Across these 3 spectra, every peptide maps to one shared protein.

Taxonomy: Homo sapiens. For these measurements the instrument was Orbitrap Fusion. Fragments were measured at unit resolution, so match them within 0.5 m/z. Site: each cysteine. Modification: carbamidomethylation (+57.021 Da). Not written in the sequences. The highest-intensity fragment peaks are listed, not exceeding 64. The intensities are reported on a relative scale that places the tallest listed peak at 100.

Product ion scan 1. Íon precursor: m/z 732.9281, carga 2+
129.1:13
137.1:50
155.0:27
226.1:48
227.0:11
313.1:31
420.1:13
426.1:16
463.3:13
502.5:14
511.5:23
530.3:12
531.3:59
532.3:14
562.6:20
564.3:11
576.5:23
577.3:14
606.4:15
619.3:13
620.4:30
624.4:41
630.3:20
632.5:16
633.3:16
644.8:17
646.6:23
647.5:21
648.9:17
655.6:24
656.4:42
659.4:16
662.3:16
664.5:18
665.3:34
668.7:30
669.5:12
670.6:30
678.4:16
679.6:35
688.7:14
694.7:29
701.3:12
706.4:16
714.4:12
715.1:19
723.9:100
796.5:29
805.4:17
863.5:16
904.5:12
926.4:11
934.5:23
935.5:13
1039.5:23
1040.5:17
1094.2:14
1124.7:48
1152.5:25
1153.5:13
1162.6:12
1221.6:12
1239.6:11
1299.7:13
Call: R(+10)K(+8)LDEK(+8)ENLSAK(+8)
Conf.: 99%
Peak annotations: 155.0: y1 | 226.1: y2 | 313.1: y3 | 426.1: y4 | 805.4: y7 | 934.5: y8 | 1162.6: y10 | 531.3: b4 | 796.5: b6 | 463.3: b7^2 | 1039.5: b8 | 1152.5: b9 | 1239.6: b10 | 137.1: y1-H2O | 1221.6: b10-H2O | 723.9: prec-H2O^2 | 532.3: b4+i | 935.5: y8+i | 1040.5: b8+i | 1153.5: b9+i

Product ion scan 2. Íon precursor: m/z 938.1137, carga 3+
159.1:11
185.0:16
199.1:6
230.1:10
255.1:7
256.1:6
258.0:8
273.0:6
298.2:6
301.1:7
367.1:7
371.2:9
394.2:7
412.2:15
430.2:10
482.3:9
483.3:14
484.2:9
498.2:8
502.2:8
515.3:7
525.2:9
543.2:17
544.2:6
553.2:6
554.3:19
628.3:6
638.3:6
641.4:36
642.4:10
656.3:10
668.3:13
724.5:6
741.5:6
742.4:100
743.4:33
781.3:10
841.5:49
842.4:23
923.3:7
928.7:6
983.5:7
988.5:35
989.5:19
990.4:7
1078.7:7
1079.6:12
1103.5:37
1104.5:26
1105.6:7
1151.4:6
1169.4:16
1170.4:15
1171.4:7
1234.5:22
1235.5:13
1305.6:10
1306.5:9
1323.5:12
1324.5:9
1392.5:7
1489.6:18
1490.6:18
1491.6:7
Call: GDGAELIWDK(+8)DDPSAMDFVTSAANLR(+10)
Conf.: 99%
Peak annotations: 185.0: y1 | 298.2: y2 | 412.2: y3 | 483.3: y4 | 554.3: y5 | 641.4: y6 | 742.4: y7 | 841.5: y8 | 988.5: y9 | 1103.5: y10 | 1234.5: y11 | 928.7: y17^2 | 230.1: b3 | 301.1: b4 | 430.2: b5 | 543.2: b6 | 656.3: b7 | 1323.5: b12 | 394.2: y3-H2O | 724.5: y7-H2O | 525.2: b6-H2O | 638.3: b7-H2O | 1490.6: b14-NH3 | 273.0: a4 | 515.3: a6 | 628.3: a7 | 781.3: b15-NH3^2 or b15-H2O^2 | 1305.6: y12 or b12-H2O | 1489.6: y14 or b14-H2O | 159.1: imm. W | 544.2: b6+i | 642.4: y6+i | 743.4: y7+i | 989.5: y9+i | 1104.5: y10+i | 1235.5: y11+i | 1324.5: b12+i | 1491.6: b14-NH3+i

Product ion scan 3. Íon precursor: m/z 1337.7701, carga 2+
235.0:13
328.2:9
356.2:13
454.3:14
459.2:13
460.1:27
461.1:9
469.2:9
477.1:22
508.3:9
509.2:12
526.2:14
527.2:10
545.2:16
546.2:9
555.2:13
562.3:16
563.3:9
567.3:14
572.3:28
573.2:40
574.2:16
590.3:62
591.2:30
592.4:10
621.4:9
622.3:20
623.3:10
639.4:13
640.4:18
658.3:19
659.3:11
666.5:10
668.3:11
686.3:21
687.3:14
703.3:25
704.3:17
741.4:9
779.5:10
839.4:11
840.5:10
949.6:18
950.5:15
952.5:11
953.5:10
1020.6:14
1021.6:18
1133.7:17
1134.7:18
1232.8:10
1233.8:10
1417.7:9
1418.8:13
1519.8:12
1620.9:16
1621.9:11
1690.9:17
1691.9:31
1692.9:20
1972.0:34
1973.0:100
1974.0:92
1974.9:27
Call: SM(ox)AGNIIPAIATTNAVIAGLIVLEGLK(+8)
Conf.: 99%
Peak annotations: 454.3: y4 | 567.3: y5 | 666.5: y6 | 779.5: y7 | 949.6: y9 | 1020.6: y10 | 1133.7: y11 | 1232.8: y12 | 1690.9: y17 | 1972.0: y20 | 235.0: b2 | 477.1: b5 | 590.3: b6 | 703.3: b7 | 459.2: b5-H2O | 460.1: b5-NH3 | 572.3: b6-H2O | 573.2: b6-NH3 | 686.3: b7-NH3 | 562.3: a6 | 461.1: b5-NH3+i | 574.2: b6-NH3+i | 591.2: b6+i | 1233.8: y12+i

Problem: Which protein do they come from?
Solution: SUMO-activating enzyme subunit 2 (UBA2, Q9UBT2).

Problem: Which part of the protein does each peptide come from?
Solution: GDGAELIWDKDDPSAMDFVTSAANLR (337-362), SMAGNIIPAIATTNAVIAGLIVLEGLK (378-404), RKLDEKENLSAK (612-623).

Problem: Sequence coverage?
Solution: Sequence coverage is 10% (65 of 640 residues).